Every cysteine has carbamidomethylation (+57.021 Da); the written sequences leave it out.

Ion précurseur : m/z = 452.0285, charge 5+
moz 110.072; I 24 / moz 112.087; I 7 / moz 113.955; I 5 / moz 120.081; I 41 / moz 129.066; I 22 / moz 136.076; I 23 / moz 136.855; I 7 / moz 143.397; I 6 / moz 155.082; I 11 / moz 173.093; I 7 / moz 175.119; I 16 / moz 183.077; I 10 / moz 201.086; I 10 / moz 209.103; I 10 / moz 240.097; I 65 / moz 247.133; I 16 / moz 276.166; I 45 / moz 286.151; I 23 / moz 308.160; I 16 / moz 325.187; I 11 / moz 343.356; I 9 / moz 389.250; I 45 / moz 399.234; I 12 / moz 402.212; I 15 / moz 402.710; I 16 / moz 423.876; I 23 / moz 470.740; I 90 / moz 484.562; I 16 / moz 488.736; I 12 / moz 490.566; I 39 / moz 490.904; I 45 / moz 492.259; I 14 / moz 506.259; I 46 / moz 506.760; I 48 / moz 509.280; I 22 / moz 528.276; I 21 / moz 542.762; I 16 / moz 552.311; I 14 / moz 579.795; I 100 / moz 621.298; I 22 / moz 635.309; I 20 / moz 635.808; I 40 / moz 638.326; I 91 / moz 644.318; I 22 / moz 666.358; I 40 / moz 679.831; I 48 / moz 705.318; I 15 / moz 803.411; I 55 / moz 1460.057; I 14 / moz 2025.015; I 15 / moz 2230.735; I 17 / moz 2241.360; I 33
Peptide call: EQLRELEAEFAHHNYLTR
Confidence: leaning
Not ruled out: EQIRELEAEFAHHNYLTR [doubtful]
Measured neutral mass: 2255.106 Da
Ion assignments (top candidate):
175.119: y1
276.166: y2
389.250: y3
552.311: y4
666.358: y5
803.411: y6
402.212: y6++
470.740: y7++
506.259: y8++
579.795: y9++
644.318: y10++
679.831: y11++
635.309: y10-H2O++
635.808: y10-NH3++
240.097: b2-H2O
509.280: b4-H2O
638.326: b5-H2O
173.093: internal EA-CO
183.077: internal EA-H2O
201.086: internal EA
209.103: internal AH
286.151: internal RE
399.234: internal LRE
528.276: internal RELE
110.072: immonium H
112.087: immonium R-NH3
120.081: immonium F
136.076: immonium Y
402.710: y6++ M+1
506.760: y8++ M+1

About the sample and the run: Material from Homo sapiens was analysed. Digest: trypsin. The experiment used HCD for fragmentation.